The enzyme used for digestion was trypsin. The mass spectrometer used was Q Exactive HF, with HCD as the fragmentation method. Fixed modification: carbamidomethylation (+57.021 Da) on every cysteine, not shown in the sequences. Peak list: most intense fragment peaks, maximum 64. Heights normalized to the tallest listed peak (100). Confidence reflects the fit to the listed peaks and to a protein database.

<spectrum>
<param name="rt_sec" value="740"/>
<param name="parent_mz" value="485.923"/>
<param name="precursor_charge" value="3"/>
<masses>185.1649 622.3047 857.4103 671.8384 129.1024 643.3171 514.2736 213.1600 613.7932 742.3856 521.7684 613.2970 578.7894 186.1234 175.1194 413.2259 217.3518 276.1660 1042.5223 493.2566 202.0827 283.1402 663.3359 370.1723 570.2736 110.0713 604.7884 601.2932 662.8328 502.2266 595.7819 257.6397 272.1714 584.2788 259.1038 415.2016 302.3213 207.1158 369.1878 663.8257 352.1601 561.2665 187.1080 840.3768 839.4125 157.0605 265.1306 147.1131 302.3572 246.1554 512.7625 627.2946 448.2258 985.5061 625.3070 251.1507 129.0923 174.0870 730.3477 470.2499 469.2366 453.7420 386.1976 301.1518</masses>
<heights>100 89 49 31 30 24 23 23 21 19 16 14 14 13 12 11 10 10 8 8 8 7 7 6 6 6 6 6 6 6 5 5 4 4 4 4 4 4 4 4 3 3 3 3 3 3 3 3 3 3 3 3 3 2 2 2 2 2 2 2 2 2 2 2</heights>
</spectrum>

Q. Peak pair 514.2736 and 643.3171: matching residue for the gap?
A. The observed gap, 129.0435, agrees with the residue mass of glutamate (E), 129.0426.

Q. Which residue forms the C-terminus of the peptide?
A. It is arginine (R).

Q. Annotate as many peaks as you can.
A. 175.1194: y1; 276.1660: y2; 413.2259: y3; 207.1158: y3++; 514.2736: y4; 257.6397: y4++; 643.3171: y5; 742.3856: y6; 857.4103: y7; 985.5061: y8; 493.2566: y8++; 1042.5223: y9; 521.7684: y9++; 578.7894: y10++; 386.1976: y10+++; 622.3047: y11++; 671.8384: y12++; 448.2258: y12+++; 213.1600: b2; 625.3070: y5-H2O; 840.3768: y7-NH3; 512.7625: y9-H2O++; 570.2736: y10-NH3++; 613.2970: y11-H2O++; 613.7932: y11-NH3++; 662.8328: y12-H2O++; 185.1649: a2; 174.0870: SN-CO internal; 186.1234: GK internal; 187.1080: VS internal; 202.0827: SN internal; 259.1038: SNG internal; 283.1402: VSN-H2O internal; 301.1518: VSN internal; 110.0713: immonium H; 663.3359: y12-H2O++ M+1

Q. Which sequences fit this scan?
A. IVSNGKDVETHTR [99%]